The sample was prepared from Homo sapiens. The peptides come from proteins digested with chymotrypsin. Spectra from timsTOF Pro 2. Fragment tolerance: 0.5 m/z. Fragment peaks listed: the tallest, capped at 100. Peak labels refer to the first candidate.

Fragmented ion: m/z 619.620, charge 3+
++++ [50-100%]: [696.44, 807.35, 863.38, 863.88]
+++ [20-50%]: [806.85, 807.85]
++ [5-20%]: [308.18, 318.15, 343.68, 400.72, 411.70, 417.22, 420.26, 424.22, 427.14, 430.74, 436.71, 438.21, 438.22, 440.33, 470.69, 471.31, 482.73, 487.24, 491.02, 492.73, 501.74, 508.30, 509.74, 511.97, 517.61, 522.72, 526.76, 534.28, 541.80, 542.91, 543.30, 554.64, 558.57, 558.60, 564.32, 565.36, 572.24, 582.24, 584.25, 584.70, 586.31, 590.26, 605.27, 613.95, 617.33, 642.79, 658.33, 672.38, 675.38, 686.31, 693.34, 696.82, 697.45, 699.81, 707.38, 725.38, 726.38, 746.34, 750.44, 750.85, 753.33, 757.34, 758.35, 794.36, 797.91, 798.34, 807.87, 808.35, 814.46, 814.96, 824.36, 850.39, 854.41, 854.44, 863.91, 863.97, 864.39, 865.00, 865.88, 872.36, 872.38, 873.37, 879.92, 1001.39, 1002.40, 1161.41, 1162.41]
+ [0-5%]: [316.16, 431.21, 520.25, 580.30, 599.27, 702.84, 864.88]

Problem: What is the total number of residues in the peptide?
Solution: Number of residues: 16.

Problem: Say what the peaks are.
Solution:
471.31	y4
696.44	y6
586.31	y10²⁺
424.22	b4
686.31	b6
757.34	b7
872.36	b8
436.71	b8²⁺
1001.39	b9
1161.41	b10
806.85	b14²⁺
863.38	b15²⁺
854.41	b15-H2O²⁺ or b8-H2O
1002.40	b9 iso1
1162.41	b10 iso1

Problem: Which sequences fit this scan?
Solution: NTHADFADEC(cam)PKPELL
Certainty: confident, 99%

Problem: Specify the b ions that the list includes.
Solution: b4, b6, b7, b8, b9, b10, b14 and b15.

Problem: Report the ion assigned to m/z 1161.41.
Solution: m/z 1161.41 represents b10, namely the first 10 residues (NTHADFADEC), charge 1+.

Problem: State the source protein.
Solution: Ran-specific GTPase-activating protein (RANBP1, P43487), residues 123 to 138.

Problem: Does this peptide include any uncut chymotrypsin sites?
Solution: 2; cleavage was missed after F6 and L15.